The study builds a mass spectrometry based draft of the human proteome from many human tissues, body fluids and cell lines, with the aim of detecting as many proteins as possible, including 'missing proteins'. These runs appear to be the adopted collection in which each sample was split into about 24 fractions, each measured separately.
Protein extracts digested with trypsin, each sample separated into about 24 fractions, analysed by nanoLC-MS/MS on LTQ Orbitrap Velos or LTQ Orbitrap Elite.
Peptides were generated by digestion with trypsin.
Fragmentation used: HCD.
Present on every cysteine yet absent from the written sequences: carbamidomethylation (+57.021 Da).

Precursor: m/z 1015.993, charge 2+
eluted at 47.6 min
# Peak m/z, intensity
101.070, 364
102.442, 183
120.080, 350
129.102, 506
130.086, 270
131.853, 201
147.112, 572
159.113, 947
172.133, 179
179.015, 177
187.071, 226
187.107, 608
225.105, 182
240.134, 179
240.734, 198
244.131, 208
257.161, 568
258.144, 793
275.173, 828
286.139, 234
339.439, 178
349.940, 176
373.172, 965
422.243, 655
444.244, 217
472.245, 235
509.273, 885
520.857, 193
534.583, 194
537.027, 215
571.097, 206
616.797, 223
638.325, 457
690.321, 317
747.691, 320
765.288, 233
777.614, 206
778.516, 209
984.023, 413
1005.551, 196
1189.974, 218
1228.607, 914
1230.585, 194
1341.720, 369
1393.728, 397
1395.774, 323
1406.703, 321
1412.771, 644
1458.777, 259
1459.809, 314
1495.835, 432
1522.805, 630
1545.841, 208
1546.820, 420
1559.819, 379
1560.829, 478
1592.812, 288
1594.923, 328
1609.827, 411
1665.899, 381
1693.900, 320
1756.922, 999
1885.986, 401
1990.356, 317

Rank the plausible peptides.
SVGEVM[+15.9949]AIGRTFEESFQK (very strong, 99%)

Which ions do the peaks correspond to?
F immonium 120.080, y1-H2O 129.102, y1-NH3 130.086, y1 147.112, a2 159.113, b2 187.107, b3 244.131, y2-H2O 257.161, y2-NH3 258.144, y2 275.173, b4 373.172, y3 422.243, b5 472.245, y4 509.273, y5 638.325, b7 690.321, y10 1228.607

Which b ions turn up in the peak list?
b2, b3, b4, b5 and b7.

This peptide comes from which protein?
Carbamoyl-phosphate synthase [ammonia], mitochondrial (CPS1, P31327), residues 794 to 811.